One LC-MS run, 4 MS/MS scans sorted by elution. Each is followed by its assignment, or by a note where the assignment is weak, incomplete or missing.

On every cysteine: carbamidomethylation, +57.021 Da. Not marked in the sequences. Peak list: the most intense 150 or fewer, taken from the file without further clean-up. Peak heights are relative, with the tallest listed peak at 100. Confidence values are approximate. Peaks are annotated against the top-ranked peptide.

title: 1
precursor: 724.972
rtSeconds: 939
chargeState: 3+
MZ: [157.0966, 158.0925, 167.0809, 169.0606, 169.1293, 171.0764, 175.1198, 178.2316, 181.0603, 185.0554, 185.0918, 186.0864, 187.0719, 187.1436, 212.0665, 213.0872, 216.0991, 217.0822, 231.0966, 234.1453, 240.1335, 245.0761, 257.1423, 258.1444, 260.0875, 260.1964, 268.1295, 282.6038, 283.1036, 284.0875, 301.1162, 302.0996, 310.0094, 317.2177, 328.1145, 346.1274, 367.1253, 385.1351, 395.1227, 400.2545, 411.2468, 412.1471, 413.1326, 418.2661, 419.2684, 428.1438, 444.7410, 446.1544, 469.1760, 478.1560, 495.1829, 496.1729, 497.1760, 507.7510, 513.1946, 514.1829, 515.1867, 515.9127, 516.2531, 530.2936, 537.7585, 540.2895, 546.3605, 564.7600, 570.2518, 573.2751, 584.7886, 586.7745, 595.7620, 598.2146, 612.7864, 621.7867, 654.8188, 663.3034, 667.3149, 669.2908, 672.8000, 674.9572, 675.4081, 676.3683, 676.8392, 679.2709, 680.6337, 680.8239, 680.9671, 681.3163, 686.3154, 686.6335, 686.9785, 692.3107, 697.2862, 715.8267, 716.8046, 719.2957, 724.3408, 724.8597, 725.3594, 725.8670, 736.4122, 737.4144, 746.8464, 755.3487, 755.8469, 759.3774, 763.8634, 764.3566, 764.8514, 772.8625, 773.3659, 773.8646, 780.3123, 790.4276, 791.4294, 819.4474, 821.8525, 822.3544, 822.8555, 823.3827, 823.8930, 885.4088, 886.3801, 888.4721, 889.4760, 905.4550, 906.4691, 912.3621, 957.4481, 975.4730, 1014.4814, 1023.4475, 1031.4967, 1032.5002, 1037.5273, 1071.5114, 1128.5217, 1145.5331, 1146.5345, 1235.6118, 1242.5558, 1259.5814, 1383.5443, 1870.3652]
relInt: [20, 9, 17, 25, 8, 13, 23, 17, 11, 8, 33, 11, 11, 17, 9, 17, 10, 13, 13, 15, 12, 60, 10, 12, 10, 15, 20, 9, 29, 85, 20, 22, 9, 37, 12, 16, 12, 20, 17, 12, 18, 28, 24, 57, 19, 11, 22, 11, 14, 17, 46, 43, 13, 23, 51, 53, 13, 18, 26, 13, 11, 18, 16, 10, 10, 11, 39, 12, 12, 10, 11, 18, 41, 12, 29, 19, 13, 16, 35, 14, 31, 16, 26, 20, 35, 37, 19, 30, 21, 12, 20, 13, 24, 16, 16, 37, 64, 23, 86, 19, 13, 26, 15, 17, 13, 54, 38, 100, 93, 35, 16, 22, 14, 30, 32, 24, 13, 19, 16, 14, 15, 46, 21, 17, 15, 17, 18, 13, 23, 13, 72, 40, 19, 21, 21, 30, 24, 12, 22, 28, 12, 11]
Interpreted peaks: y2 (260.20), y3 (317.22), y4 (418.27), y5 (546.36), y6 (675.41), y7 (790.43), y8 (905.46), y15^2 (821.85), b2 (186.09), b3 (301.12), y4-18 (400.25), y10-98 (1031.50), y10-98^2 (516.25), y11-98 (1145.53), y11-98^2 (573.28), y12-98 (1259.58), y13-98^2 (680.82), y15-98^2 (772.86), y16-98^2 (823.38), b2-17 (169.06), b3-18 (283.10), b3-17 (284.09), b4-18 (412.15), b4-17 (413.13), b5-18 (513.19), b5-17 (514.18), b7-18 (697.29), b9-18 (912.36), a2 (158.09), precursor-98^3 (692.31), precursor-17^3 (719.30), int. GDE (302.10), y4 isotope (419.27), b5-17 isotope (515.19), y15-98^2 isotope (773.37), y15-98^2 2nd isotope (773.86), y7 isotope (791.43), y15^2 isotope (822.35), y15^2 2nd isotope (822.86), y10-98 isotope (1032.50), y11-98 isotope (1146.53)
Peptide matches:
1. QGDETPSTNNGS(ph)DDEKTGLK	99%
PTMs: phosphorylation on S12 | Calculated mass: 2171.8856 Da | Intensity explained: 38% | Bond coverage: 10 of 19

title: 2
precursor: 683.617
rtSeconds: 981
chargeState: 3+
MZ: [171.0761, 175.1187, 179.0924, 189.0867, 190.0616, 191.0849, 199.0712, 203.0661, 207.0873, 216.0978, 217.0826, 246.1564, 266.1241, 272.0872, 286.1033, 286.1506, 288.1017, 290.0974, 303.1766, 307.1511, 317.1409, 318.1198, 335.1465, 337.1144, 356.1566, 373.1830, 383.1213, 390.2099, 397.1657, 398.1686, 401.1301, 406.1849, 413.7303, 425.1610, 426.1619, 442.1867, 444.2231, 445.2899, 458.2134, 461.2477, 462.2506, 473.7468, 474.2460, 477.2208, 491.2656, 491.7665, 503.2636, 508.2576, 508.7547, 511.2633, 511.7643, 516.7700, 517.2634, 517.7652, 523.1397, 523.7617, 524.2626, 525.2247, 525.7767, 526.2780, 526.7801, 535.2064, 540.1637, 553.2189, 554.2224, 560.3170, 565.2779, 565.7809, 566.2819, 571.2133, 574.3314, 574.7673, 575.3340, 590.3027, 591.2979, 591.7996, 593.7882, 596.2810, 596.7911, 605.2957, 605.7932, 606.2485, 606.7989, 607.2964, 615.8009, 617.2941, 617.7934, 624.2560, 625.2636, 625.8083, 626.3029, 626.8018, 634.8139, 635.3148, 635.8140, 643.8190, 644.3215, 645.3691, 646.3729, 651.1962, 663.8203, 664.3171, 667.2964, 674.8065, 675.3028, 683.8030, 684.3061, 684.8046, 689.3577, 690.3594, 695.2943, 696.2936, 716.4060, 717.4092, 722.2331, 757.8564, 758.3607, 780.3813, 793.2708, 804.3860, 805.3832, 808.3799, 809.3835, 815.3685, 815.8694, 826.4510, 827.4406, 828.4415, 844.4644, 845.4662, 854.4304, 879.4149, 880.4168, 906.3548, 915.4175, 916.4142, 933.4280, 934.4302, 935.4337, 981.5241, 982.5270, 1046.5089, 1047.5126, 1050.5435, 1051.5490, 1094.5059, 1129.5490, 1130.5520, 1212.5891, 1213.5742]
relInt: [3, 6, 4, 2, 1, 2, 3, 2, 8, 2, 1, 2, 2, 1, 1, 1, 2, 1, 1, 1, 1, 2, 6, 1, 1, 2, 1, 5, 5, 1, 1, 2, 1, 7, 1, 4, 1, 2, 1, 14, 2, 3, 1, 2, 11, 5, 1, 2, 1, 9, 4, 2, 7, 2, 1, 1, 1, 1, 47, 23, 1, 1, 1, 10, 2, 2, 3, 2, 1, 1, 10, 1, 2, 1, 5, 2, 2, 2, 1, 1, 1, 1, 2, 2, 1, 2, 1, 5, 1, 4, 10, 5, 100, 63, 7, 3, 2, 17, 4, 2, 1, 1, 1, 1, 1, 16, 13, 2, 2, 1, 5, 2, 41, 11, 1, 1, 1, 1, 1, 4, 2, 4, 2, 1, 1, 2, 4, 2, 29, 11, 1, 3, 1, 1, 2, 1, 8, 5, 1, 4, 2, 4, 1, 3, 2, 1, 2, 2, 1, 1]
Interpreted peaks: y1 (175.12), y2 (246.16), y4 (445.29), y5 (560.32), y6 (689.36), y7 (804.39), y8 (933.43), y9 (1046.51), y9^2 (523.76), b2 (217.08), y8-18 (915.42), y8-18^2 (458.21), y10-98 (1129.55), y10-98^2 (565.28), y11-98^2 (615.80), b2-18 (199.07), b3-18 (286.10), b4-18 (401.13), a2 (189.09), y9^2 isotope (524.26), y10-98^2 isotope (565.78), y10-98^2 2nd isotope (566.28), y6 isotope (690.36), y7 isotope (805.38), y8-18 isotope (916.41), y8 isotope (934.43), y8 2nd isotope (935.43), y9 isotope (1047.51), y10-98 isotope (1130.55)
Peptide matches:
1. ESSDSTNTT(ph)IEDEDAKAR	85%
2. other	15%
PTMs: phosphorylation on T9 | Calculated mass: 2047.8219 Da | Intensity explained: 9% | Bond coverage: 9 of 17

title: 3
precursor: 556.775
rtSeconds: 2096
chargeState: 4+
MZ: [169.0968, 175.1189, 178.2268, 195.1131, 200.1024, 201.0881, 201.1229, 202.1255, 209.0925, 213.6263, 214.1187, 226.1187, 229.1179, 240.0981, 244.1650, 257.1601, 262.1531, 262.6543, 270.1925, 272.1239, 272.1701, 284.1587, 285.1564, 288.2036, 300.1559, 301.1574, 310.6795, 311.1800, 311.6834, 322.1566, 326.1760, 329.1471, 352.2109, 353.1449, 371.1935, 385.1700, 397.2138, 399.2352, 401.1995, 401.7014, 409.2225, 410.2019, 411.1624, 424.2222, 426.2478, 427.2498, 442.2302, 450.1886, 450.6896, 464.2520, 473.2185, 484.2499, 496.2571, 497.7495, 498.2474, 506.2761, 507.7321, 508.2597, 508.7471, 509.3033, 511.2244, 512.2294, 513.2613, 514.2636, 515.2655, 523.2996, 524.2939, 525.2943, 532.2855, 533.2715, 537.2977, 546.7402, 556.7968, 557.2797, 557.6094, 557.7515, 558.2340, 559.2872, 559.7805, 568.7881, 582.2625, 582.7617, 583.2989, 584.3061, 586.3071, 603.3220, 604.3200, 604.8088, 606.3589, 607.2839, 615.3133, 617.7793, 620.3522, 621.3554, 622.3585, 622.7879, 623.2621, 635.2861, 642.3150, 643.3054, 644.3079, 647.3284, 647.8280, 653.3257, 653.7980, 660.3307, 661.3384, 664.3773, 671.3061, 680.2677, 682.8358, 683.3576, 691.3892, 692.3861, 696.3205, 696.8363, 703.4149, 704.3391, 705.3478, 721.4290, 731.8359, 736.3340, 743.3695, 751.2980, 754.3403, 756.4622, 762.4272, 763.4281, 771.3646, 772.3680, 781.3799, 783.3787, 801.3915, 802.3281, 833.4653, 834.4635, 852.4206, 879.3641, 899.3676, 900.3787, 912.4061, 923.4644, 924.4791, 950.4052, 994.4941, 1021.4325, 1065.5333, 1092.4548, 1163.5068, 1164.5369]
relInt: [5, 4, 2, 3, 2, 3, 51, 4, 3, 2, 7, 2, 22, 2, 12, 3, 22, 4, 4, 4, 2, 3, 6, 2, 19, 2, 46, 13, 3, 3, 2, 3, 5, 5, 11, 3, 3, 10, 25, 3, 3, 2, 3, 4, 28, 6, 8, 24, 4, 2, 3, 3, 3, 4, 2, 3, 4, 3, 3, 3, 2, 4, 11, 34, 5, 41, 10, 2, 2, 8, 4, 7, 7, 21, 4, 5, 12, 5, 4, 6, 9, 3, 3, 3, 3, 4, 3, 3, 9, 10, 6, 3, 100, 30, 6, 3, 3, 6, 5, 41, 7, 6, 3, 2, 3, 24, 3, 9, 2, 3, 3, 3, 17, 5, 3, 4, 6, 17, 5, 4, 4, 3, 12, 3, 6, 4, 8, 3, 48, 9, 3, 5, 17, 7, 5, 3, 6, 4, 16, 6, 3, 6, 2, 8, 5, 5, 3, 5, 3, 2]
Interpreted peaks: y1 (175.12), y2 (272.17), y4 (426.25), y4^2 (213.63), y5 (523.30), y5^2 (262.15), y6 (620.35), y6^2 (310.68), y7 (691.39), y8 (762.43), y9 (833.47), y20^3 (642.32), b2 (229.12), b3 (300.16), b4 (371.19), b5 (442.23), b7 (584.31), b14^2 (696.32), b15^2 (731.84), y4-17 (409.22), y5-17 (506.28), y6-17 (603.32), b5-18 (424.22), b13-18^2 (622.79), b14-98^2 (647.33), a2 (201.12), precursor-98^4 (532.29), int. AP (169.10), int. PP (195.11), int. AQ (200.10), int. AE (201.09), int. AAA (214.12), int. QK (257.16), int. AEA (272.12), int. AAAA (285.16), int. PSAE (385.17), int. AAQK (399.24), a2 isotope (202.13), y5^2 isotope (262.65), b3 isotope (301.16), y6^2 isotope (311.18), y6^2 2nd isotope (311.68), y4 isotope (427.25), y6-17 isotope (604.32), y6 isotope (621.36), y6 2nd isotope (622.36), b14-98^2 isotope (647.83), y7 isotope (692.39), y8 isotope (763.43), y9 isotope (834.46)
Peptide matches:
1. DLAAAAAQKS(ph)PSAEAAAPPPGPR	85%
2. DLAAAAAQKSPS(ph)AEAAAPPPGPR	15%
The fragments leave the site open.
PTMs: phosphorylation on S10 | Calculated mass: 2223.0685 Da | Intensity explained: 45% | Bond coverage: 13 of 22

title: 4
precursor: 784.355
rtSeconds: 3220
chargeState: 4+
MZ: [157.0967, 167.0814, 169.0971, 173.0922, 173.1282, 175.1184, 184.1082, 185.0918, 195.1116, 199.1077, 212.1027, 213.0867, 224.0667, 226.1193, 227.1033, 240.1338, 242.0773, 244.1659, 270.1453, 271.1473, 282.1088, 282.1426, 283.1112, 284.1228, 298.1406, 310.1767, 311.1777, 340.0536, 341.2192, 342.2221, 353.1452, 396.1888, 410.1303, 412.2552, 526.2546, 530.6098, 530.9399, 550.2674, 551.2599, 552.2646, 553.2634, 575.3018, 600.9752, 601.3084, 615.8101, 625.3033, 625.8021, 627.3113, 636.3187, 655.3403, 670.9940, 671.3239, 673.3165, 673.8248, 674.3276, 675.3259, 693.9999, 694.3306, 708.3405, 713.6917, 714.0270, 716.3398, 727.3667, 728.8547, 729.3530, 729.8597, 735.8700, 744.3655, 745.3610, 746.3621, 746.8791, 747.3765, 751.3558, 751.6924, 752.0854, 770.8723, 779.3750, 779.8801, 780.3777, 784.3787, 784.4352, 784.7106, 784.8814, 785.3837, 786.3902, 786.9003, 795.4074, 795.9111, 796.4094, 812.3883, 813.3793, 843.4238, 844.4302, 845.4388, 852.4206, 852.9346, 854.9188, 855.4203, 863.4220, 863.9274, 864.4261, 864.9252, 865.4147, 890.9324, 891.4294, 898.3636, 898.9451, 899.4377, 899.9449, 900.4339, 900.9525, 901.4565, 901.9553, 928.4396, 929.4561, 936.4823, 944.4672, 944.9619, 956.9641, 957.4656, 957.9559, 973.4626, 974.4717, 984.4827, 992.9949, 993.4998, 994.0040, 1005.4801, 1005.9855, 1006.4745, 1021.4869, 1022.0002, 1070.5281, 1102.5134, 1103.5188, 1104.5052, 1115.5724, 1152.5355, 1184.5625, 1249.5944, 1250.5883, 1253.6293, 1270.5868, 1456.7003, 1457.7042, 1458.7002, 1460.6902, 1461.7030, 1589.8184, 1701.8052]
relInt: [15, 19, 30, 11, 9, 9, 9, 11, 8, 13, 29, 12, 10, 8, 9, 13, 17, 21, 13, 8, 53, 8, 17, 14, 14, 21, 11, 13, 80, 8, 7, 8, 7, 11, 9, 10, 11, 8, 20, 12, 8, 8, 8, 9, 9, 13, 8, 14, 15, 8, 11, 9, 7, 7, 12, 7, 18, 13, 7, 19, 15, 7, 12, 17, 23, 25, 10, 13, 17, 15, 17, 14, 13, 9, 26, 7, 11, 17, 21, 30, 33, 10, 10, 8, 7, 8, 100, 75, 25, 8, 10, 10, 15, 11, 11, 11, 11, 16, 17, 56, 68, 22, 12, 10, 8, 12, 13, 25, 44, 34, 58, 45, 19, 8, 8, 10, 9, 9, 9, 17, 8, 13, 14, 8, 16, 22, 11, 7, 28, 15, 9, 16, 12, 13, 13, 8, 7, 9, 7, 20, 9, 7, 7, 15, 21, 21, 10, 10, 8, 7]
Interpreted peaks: y2 (244.17), y3 (341.22), y4 (412.26), y6 (655.34), y13^2 (746.88), y14 (1589.82), y14^2 (795.41), y14^3 (530.61), y15^2 (852.42), y16^2 (900.95), y16^3 (600.98), y17^2 (944.47), y18^2 (992.99), y20^3 (713.69), y14-17^2 (786.90), y15-18^2 (843.42), y18-17^2 (984.48), b9-98 (898.36), int. GPG (212.10), int. PSP (282.14), int. EGP (284.12), int. EAP (298.14), int. PSPN (396.19), y3 isotope (342.22), y14^3 isotope (530.94), y16^3 isotope (601.31), y20^3 isotope (714.03), y13^2 isotope (747.38), y14^2 isotope (795.91), y14^2 2nd isotope (796.41), y16^2 isotope (901.46), y16^2 2nd isotope (901.96), y17^2 isotope (944.96), y18^2 isotope (993.50), y18^2 2nd isotope (994.00)
Peptide matches:
1. QNS(ph)DPTSEGPGPSPNPPSWVRPDNEAPPK	35%
2. QNSDPTS(ph)EGPGPSPNPPSWVRPDNEAPPK	30%
3. QNSDPT(ph)SEGPGPSPNPPSWVRPDNEAPPK	25%
The fragments leave the site open.

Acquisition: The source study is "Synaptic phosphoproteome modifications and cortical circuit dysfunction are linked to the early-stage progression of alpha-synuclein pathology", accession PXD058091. Material from Mus musculus was analysed. Conditions of this sample: strain: C57; material: sensorimotor cortex homogenate; treatment: monomeric alpha-synuclein (control); time: 3 months post-injection; extract: phosphopeptide enrichment (PolyMAC). The protease here was trypsin. Spectra were recorded on Orbitrap Fusion Lumos using HCD fragmentation.